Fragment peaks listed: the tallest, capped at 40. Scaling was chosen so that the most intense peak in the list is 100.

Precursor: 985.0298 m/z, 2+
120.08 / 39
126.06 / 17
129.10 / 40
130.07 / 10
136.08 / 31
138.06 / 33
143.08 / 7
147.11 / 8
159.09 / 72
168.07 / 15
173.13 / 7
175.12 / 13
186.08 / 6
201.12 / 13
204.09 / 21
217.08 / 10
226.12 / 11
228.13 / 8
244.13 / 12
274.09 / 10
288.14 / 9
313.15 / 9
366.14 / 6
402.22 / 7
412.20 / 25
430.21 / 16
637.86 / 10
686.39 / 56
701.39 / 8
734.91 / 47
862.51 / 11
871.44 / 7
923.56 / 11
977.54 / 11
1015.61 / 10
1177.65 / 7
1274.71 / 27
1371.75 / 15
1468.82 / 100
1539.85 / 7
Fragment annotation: 175.12 (y(1) +R), 862.51 (y(7)), 977.54 (y(8) +D), 1177.65 (y(10) +SI), 1274.71 (y(11) +P), 637.86 (y(11)^2), 1371.75 (y(12) +P), 686.39 (y(12)^2), 1468.82 (y(13) +P), 734.91 (y(13)^2), 1539.85 (y(14) +A), 143.08 (b(1) +[Carbamyl]-V), 244.13 (b(2) +T), 430.21 (b(3) +W), 226.12 (b(2)-18), 412.20 (b(3)-18), 402.22 (a(3)), 173.13 (internal SI-28), 201.12 (internal SI), 288.14 (internal TW), 120.08 (F immonium), 159.09 (W immonium)
Possible identities:
- [Carbamyl]-VTWAPPPSIDLTNFLVR | 0.75

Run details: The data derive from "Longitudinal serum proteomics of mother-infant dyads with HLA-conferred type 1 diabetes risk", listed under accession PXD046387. Taxonomy: Homo sapiens. The sample: material: serum; clinical group: HLA-conferred type 1 diabetes risk; time: time of delivery. Enzymatic digestion was performed using trypsin. MS/MS on Q Exactive HF, fragmentation by HCD.